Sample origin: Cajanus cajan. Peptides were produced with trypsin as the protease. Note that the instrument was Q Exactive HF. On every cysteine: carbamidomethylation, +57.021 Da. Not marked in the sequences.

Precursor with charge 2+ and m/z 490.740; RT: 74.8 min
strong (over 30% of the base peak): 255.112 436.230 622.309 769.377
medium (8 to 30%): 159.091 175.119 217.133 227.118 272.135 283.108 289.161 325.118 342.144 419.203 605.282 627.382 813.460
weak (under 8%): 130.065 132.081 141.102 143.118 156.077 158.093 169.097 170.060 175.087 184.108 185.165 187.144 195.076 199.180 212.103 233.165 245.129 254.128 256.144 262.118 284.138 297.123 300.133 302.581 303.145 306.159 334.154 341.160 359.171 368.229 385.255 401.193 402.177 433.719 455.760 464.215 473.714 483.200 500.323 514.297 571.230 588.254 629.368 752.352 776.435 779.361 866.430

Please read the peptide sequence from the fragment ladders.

Precursor (2+) at m/z 490.740: neutral mass 979.465 Da.

y series, reading in from the C-terminus, initial value water plus a proton (19.018):
y1 175.119: +156.101 = R
y2 289.161: +114.042 = N
y3 436.230: +147.069 = F
y4 622.309: +186.079 = W
y5 769.377: +147.068 = F
y6 866.430: +97.053 = P
Delta mass, final y ion to intact peptide (MH+): 114.04 = N

b ladder, starting at 1.007 for a proton, read from the N-terminus:
b2 212.103: +211.096 = possibly N + P (order not shown)
b3 359.171: +147.068 = F

Peptide match NPFWFNR; calc. mass 979.466 Da.

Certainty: 0.99
Assignments: [(158.09, "y1-NH3"), (159.09, "imm. W"), (175.12, "y1"), (184.11, "a2"), (195.08, "b2-NH3"), (212.10, "b2"), (217.13, "internal PF-CO"), (245.13, "internal PF"), (262.12, "internal FN"), (272.14, "y2-NH3"), (289.16, "y2"), (303.15, "y4-NH3(2+)"), (306.16, "internal FW-CO"), (334.15, "internal FW"), (341.16, "b3-H2O"), (342.14, "b3-NH3"), (359.17, "b3"), (419.20, "y3-NH3"), (433.72, "y6(2+)"), (436.23, "y3"), (605.28, "y4-NH3"), (622.31, "y4"), (752.35, "y5-NH3"), (769.38, "y5"), (866.43, "y6")]
Probably co-isolated: APWLEPLR, charge 2, m/z 491.28; its peaks: b2 169.10, y3 385.26, y4 514.30, y5 627.38, y6 813.46